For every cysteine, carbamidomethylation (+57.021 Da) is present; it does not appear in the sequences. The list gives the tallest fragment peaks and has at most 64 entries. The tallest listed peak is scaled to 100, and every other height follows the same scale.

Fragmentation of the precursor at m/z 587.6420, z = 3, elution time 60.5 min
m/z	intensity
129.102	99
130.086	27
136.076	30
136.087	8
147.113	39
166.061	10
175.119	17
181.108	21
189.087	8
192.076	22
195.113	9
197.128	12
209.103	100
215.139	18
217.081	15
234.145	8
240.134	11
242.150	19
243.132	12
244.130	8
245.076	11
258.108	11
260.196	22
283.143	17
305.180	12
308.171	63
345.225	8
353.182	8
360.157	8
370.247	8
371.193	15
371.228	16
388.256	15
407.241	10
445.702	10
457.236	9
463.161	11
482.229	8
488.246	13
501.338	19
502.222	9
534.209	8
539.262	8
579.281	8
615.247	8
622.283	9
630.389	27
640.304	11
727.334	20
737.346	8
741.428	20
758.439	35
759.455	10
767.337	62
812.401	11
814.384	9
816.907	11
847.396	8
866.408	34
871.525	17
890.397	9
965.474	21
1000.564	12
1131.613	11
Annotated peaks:
y1: 147.113
y2: 260.196
y3: 388.256
y4: 501.338
y5: 630.389
y6: 758.439
y7: 871.525
y8: 1000.564
y9: 1131.613
y13^2+: 816.907
b2: 244.130
b4: 502.222
b7: 890.397
b7^2+: 445.702
y1-H2O: 129.102
y1-NH3: 130.086
y3-H2O: 370.247
y3-NH3: 371.228
y6-NH3: 741.428
b10-NH3^2+: 622.283
int. ELQ-H2O: 353.182
int. ELQ: 371.193
Leading candidate: KDEEKMELQEIQLK, 0.50; or KDEEKMEIQEIQLK, 0.50
These differ only by I and L, which have the same mass.

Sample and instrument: The sample was taken from Homo sapiens. Conditions of this sample: material: saphenous vein tissue; clinical group: normal saphenous vein; extract: 0.5 M NaCl extract. Which fragmentation method? HCD.